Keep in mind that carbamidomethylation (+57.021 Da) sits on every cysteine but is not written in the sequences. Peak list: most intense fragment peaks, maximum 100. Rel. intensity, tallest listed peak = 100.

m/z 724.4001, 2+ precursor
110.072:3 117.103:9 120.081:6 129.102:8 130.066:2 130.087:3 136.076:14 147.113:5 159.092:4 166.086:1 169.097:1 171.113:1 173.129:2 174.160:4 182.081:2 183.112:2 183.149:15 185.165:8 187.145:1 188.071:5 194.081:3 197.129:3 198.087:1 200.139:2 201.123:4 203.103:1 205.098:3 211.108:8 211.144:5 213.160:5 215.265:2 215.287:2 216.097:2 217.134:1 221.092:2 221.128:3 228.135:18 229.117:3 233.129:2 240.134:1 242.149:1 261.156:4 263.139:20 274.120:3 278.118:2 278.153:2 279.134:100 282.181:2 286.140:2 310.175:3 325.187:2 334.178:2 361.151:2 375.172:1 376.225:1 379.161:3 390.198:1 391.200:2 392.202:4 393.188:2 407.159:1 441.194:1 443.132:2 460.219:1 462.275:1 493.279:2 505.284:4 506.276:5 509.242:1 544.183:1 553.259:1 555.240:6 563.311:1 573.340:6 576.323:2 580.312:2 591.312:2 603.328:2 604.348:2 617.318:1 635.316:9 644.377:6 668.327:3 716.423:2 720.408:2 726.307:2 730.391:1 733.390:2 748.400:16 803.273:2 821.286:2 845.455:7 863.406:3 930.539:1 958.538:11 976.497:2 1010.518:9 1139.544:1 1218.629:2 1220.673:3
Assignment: VQPIPASHLELPF (confidence 40%)
Measured neutral mass: 1446.786 Da
Matched peaks: y2 at 263.139, b2 at 228.135, b2-NH3 at 211.108, imm. F at 120.081, imm. H at 110.072, y11 at 1220.673, b3 at 325.187, a2 at 200.139, y3 at 376.225, y1 at 166.086

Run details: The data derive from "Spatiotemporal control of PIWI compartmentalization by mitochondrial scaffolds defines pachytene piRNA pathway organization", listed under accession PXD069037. The sample derives from Mus musculus. Sample conditions: material: testis; genotype: wild type; time: adult; extract: immunoprecipitate. Proteins were digested with trypsin. MS/MS acquired on Q Exactive. Fragments with a clear isotope pattern were recalculated as singly charged ions.